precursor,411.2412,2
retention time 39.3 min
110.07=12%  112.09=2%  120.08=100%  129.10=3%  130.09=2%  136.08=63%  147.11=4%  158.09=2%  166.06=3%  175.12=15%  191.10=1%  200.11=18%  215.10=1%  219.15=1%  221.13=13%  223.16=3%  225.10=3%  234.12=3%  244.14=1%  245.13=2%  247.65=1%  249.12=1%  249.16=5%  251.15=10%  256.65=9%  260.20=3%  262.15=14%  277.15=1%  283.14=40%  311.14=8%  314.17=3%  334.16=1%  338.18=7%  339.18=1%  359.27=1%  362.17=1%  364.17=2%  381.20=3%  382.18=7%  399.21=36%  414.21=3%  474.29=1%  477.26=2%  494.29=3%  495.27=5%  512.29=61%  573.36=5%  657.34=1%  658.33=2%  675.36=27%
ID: TFVDVLK
Chance of being right: 0.95
Intensity explained: 27%; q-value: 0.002; Order not fixed by the main ion series: T1-F2
Marked peaks: {"immonium F": 120.08, "y1-18": 129.10, "y1-17": 130.09, "y1": 147.11, "a2": 221.13, "b2": 249.12, "y2": 260.20, "int. VDV": 314.17, "y3": 359.27, "int. FVD": 362.17, "y4": 474.29, "y5": 573.36}

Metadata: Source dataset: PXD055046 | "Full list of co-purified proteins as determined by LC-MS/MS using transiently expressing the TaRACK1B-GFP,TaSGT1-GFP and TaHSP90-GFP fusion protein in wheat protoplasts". The sample analysed here came from Triticum aestivum. Protoplasts harvested 16 h after transfection, lysed, immunoprecipitated on beads, glycine elution; SDS lysis, overnight trypsin digestion, C18 desalting; nanoLC (Easy nLC) Q Exactive LC-MS/MS, data-dependent acquisition. Conditions of this sample: material: protoplasts; genotype: transient expression of TaSGT1-GFP; treatment: bait TaSGT1-GFP; time: 16 h after transfection; extract: immunoprecipitation eluate. Digested with trypsin. Tandem mass spectra were obtained by HCD.